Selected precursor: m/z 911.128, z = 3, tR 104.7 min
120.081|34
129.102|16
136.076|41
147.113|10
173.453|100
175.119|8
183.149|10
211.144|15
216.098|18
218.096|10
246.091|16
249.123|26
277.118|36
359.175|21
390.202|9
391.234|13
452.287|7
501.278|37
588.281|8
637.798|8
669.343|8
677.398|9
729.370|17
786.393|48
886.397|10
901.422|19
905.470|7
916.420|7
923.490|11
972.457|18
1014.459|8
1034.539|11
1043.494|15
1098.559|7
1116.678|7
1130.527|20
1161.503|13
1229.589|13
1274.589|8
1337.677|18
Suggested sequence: EFLFESGLMM(ox)AEDVVNLITGKPFK
Estimated confidence: 0.45
Close rivals: EFLFESGLM(ox)MAEDVVNLITGKPFK, probability 0.40
Localization is not certain.
Protein match: Membrane-bound NiFe hydrogenase large subunit (hydB, A0AA86DZD7)
Protein positions: 293-316
Species: Sulfurospirillum multivorans
Precursor neutral mass: 2730.362 Da
Marked peaks under the best match: immonium F 120.081; y1-H2O 129.102; y1 147.113; a2 249.123; b2 277.118; b3 390.202; y3 391.234; y8++ 452.287; y6 677.398; y10 1116.678

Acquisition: The study's record names Sulfurospirillum multivorans and Sulfurospirillum cavolei NBRC 109482. Sample details: material: cells; extract: crude extract, short SDS gel cleanup. The peptides result from digestion with trypsin. How were the spectra acquired? On Orbitrap Fusion, using HCD.